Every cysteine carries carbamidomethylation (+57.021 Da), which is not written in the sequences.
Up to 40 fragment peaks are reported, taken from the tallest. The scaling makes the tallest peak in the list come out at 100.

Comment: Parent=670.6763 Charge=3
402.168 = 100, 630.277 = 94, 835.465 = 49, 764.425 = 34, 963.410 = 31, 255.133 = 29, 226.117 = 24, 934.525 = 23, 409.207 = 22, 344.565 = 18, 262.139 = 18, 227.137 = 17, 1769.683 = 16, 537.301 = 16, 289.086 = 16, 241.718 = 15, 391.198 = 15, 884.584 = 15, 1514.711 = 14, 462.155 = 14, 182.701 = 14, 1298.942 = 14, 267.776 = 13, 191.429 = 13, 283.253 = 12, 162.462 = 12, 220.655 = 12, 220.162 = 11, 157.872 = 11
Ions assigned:
mz,ion
227.137,a2
255.133,b2
262.139,y2
391.198,y3-18
402.168,b3
409.207,y3
537.301,y4
630.277,b5
764.425,y6
835.465,y7
934.525,y8
963.410,b8
Best hit: (+26)-IDM(ox)LDFADLVALNKFDK
Certainty: 0.90
PTMs: an acetaldehyde adduct on the N-terminus and oxidation on M3
Theoretical neutral mass: 2009.0180 Da
Mass error: -5.4 ppm
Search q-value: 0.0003
From protein: Fused isobutyryl-CoA mutase (icmF, A5FHG1)

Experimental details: Sample: Flavobacterium johnsoniae UW101. Sample details: strain: UW101; material: soluble fraction; extract: SDS-PAGE gel bands, trypsin digest. Digestion protease: trypsin. Spectra from Orbitrap Fusion Lumos.